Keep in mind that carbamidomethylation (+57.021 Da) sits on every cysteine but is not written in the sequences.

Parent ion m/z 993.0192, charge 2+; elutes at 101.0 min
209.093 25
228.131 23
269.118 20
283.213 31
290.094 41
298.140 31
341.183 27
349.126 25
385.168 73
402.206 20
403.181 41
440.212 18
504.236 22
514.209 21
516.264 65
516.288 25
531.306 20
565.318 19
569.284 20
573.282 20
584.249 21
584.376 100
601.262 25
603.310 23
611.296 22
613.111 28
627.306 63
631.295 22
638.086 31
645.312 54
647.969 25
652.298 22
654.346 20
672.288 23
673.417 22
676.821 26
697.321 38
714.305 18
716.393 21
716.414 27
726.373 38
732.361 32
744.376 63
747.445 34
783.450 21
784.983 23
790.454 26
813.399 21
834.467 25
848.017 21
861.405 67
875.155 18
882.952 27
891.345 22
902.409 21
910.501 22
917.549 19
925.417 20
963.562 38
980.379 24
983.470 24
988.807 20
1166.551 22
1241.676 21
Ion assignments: [(584.376, "y5"), (747.445, "y6 +Y"), (910.501, "y7 +Y"), (1241.676, "y10 +SFP"), (290.094, "b3 +SDS"), (403.181, "b4 +L"), (516.264, "b5 +I"), (645.312, "b6 +E"), (744.376, "b7 +V"), (385.168, "b4-H2O"), (627.306, "b6-H2O"), (726.373, "b7-H2O"), (813.399, "b8-H2O")]
Suggested sequence: SDSLIEVSFPYYPLLNK
Conf.: 99%
Chemical formula: C94H141N19O28 | Monoisotopic mass: 1984.0193 Da | Matched intensity: 34% | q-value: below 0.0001 | Observed mass: 1984.024 Da | Order not shown by the fragments: S1-S3, S8-P10, P13-K17

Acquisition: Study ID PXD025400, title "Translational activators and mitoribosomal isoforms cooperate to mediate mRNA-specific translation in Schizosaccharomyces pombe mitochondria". The sample was prepared from Schizosaccharomyces pombe 927. The study identifies translational activators (Cbp7, Cbp8) and partners controlling Cytb and Cox1 synthesis in fission yeast mitochondria. cMyc-tagged Cbp7, Mrh5 and Ppr4 were immunoprecipitated from mitochondrial extracts, with an untagged wild type as control, and co-purifying proteins were identified by LC-MS/MS. The enzyme used for digestion was trypsin. The experiment used timsTOF Pro as its mass spectrometer.